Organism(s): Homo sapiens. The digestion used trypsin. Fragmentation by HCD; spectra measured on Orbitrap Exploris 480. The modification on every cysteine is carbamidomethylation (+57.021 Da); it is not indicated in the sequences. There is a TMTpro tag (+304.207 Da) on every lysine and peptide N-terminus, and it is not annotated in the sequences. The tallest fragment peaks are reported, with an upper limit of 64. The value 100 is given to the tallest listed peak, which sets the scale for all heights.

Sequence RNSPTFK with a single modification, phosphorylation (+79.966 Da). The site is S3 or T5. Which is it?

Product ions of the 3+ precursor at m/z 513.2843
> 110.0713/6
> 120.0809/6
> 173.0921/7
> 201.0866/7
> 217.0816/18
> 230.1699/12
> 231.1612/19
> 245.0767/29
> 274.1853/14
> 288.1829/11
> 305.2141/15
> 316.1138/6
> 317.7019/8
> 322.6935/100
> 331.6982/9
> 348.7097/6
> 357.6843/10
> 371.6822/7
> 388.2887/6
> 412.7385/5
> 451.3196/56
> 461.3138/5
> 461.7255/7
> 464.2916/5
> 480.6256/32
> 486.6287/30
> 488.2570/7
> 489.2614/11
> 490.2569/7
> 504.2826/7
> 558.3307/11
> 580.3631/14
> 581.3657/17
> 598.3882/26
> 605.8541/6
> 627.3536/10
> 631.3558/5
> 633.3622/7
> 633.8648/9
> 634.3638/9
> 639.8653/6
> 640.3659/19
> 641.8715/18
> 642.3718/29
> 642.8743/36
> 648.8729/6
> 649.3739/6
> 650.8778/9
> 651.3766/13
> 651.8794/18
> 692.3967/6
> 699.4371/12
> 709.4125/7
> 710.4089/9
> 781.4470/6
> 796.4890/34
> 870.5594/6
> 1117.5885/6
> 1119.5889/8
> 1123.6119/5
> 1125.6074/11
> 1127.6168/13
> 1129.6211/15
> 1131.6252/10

The peptide is RNS(ph)PTFK; the site is S3. Evidence: b3++ at 371.6822, y3 at 699.4371 and y4 at 796.4890. Fits S3. Does not fit T5.

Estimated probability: 99%
Fragment assignments: {"b3-H3PO4++": 322.6935, "y1": 451.3196, "y4": 796.4890, "precursor-H3PO4+++": 480.6256, "y2": 598.3882, "b1++": 231.1612, "y2-NH3": 581.3657, "cleaved tag": 305.2141, "y3": 699.4371, "b2++": 288.1829, "b2-NH3": 558.3307, "b3++": 371.6822, "b5-H2O++": 461.7255, "immonium F": 120.0809, "b1": 461.3138}